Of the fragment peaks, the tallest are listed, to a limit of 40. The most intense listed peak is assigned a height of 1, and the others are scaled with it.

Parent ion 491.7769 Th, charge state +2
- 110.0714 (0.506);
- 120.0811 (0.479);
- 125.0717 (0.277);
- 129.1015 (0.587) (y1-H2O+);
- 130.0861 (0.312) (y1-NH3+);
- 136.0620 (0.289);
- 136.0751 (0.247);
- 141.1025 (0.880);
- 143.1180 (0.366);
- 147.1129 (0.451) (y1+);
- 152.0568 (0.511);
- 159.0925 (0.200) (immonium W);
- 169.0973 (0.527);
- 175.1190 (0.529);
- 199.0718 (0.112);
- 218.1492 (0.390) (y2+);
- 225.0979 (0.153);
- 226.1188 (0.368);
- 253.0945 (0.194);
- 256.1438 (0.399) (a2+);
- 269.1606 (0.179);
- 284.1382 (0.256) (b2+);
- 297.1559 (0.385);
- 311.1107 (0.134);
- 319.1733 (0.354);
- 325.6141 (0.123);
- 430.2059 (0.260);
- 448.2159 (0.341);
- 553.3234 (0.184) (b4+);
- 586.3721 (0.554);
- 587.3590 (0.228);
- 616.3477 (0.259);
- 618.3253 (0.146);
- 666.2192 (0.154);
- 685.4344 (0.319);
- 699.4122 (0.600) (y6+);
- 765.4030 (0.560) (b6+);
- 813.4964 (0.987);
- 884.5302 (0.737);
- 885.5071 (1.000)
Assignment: PWLRPDAK
Probability: 0.99
Could also be: n/a
Chemical formula: C46H71N13O11 | Calculated mass: 981.5396 Da | Precursor error: -0.4 ppm | Intensity explained: 25% | Bond coverage: 4 of 7 | From protein: S-adenosylmethionine synthase (metK, Q1LS34) | Specificity: one end was not made by the enzyme | Stretches of unproven order: P1-W2, L3-R4, P5-D6

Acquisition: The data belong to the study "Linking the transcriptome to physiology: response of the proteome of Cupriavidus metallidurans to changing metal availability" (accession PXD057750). The material is from Cupriavidus metallidurans CH34. Sample details: medium: Tris-buffered mineral salt medium with sodium gluconate. Digestion was done with trypsin. Fragment spectra were generated by HCD and measured on Orbitrap Exploris 480.